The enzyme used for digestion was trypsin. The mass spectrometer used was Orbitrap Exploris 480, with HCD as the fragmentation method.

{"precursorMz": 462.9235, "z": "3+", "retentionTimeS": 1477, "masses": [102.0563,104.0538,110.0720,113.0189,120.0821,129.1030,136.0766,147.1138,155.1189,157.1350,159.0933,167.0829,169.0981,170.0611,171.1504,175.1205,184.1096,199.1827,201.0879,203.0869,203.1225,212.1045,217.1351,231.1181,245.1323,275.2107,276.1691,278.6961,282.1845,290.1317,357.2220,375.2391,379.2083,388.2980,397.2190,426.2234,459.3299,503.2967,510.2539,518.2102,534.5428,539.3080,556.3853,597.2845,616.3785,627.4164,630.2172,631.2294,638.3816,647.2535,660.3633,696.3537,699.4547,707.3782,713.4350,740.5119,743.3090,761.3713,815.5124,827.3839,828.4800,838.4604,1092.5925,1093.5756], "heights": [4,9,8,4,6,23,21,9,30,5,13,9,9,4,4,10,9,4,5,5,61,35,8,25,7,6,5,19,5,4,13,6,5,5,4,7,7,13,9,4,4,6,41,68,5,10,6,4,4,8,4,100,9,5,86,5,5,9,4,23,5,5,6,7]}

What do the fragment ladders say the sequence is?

Precursor neutral mass is 1385.749 Da (m/z 462.9235, charge state 3+).

Reading from the C-terminal end, the y series starts at water plus a proton (19.018):
y1 147.1138: +128.0960 = K
y2 275.2107: +128.0969 = K
y3 388.2980: +113.0873 = L/I
y4 459.3299: +71.0319 = A
y5 556.3853: +97.0554 = P
y6 627.4164: +71.0311 = A
y7 740.5119: +113.0955 = L/I
What remains between the final y ion and the whole peptide (MH+)? 646.24 = an unread stretch

The b series goes from the N-terminus, and its starting value is a proton (1.007):
b? 518.2102: +517.2029 = an unread stretch
b? 647.2535: +129.0433 = E

From these steps alone: {517.2029}ELAPALKK. Leu and Ile weigh the same, so both are written L.

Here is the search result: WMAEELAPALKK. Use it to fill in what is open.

The gap of 517.2029 is WMAE, calculated 517.200.
Peptide mass: 1385.738 Da (calculated).

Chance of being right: 99%
Peak identities: 102.0563 = immonium E | 104.0538 = immonium M | 129.1030 = y1-H2O | 147.1138 = y1 | 159.0933 = immonium W | 275.2107 = y2 | 278.6961 = y5(2+) | 290.1317 = a2 | 388.2980 = y3 | 459.3299 = y4 | 518.2102 = b4 | 556.3853 = y5 | 627.4164 = y6 | 647.2535 = b5 | 740.5119 = y7
Another precursor seems to contribute: LAPFVVKPEEVVINHR [z=4] - 175.1205 = y1 | 282.1845 = b3 | 426.2234 = y3 | 539.3080 = y4 | 638.3816 = y5 | 1092.5925 = y9